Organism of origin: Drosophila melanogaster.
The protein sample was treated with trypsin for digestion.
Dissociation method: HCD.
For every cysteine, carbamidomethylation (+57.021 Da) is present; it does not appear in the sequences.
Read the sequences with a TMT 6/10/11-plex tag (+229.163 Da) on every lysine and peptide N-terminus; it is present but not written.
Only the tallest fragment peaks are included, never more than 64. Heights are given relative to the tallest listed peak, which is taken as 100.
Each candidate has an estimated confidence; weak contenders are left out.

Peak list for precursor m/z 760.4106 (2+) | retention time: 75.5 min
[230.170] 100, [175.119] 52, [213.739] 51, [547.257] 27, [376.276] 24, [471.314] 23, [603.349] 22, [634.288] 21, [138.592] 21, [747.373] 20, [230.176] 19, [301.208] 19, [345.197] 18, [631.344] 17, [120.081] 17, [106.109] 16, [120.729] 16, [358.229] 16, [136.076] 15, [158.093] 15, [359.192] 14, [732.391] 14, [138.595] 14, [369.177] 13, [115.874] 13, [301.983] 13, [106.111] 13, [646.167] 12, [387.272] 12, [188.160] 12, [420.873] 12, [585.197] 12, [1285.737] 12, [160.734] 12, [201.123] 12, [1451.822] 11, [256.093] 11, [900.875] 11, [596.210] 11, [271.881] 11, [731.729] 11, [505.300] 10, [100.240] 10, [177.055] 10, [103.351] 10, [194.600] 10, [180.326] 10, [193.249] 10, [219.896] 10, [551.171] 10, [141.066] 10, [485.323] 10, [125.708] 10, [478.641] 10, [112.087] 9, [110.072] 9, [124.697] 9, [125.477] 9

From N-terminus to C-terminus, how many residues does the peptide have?
12 residues long.

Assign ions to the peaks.
175.12 is y1 | 387.27 is y3 | 603.35 is y5 | 345.20 is b1 | 547.26 is b3 | 634.29 is b4 | 747.37 is b5 | 158.09 is y1-NH3 | 112.09 is imm R-NH3 | 230.17 is intact tag

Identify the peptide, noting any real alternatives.
DSDSLLGTDIVR [confident]

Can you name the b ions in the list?
b1, b3, b4 and b5.

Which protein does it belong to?
LD30995p (Dmel\CG10098, Q9VI64), residues 101 to 112.